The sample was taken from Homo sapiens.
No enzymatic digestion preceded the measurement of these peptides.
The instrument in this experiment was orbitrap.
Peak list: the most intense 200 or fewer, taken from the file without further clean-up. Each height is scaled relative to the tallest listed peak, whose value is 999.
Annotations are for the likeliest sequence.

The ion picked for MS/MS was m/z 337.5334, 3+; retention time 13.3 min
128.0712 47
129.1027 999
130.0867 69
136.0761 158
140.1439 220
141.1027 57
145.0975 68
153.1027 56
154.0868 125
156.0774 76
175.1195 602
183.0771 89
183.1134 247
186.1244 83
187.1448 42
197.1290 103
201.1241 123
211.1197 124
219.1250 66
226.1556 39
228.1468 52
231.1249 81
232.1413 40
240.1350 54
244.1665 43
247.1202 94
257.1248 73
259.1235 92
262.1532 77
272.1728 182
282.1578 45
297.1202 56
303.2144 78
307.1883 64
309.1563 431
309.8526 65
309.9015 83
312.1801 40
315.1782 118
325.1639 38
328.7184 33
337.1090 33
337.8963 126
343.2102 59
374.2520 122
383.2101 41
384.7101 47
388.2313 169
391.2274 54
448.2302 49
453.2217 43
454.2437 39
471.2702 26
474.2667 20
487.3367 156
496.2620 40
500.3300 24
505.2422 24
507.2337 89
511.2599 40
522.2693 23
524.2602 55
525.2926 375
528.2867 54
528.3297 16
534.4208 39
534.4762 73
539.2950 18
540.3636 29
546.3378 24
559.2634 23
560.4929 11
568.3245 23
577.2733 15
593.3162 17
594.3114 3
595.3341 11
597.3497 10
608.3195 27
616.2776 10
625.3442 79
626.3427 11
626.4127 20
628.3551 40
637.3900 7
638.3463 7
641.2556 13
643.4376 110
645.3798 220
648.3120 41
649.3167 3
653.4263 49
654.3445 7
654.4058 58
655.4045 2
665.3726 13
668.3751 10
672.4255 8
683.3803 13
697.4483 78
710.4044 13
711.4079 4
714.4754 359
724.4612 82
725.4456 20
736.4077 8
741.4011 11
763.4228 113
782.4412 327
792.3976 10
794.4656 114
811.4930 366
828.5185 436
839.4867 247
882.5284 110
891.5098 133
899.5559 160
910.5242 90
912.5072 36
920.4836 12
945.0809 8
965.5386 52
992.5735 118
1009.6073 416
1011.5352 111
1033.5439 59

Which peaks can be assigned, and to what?
175.12,y1+
303.21,y2+
374.25,y3+
487.34,y4+
643.44,y5+
714.48,y6+
828.52,y7+
899.56,y8+
183.08,b2+
297.12,b3+
524.26,b5+
626.41,y5-NH3+
697.45,y6-NH3+
811.49,y7-NH3+
882.53,y8-NH3+
507.23,b5-NH3+
496.26,a5+

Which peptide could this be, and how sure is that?
(-17.03)-QANARLAKR (confident)
Another precursor seems to contribute: QQKPGQAPR (3+), giving b2+ 257.12, y2+ 272.17, y3+ 343.21, y4+ 471.27, y5+ 528.29, b5+ 539.30, y6+ 625.34